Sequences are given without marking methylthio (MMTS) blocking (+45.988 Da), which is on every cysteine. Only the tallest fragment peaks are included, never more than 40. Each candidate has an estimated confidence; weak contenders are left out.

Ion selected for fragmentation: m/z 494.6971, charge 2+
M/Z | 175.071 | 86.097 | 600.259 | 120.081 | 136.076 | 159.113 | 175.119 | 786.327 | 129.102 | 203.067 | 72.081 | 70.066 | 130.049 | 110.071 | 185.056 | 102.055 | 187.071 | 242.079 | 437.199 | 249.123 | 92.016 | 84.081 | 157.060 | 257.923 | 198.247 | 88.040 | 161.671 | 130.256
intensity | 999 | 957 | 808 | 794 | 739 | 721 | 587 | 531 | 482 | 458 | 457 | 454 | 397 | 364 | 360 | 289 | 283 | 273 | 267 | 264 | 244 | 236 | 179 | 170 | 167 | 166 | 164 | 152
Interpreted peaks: 175.071 = a_2; 86.097 = imm. L/I; 600.259 = y_4; 136.076 = imm. Y; 175.119 = y_1; 786.327 = y_6; 203.067 = b_2; 185.056 = b_2-18; 102.055 = imm. E; 187.071 = internal-GE; 242.079 = b_3-18; 437.199 = y_3; 88.040 = a_1
Peptide matches:
- DSGEYICR - about even
- DSGEYLCR - about even
Neutral mass: 987.380 Da

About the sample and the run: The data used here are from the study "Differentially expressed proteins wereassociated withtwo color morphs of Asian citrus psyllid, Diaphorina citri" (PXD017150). The sample comes from Diaphorina citri. Digest: trypsin. The data come from Q Exactive.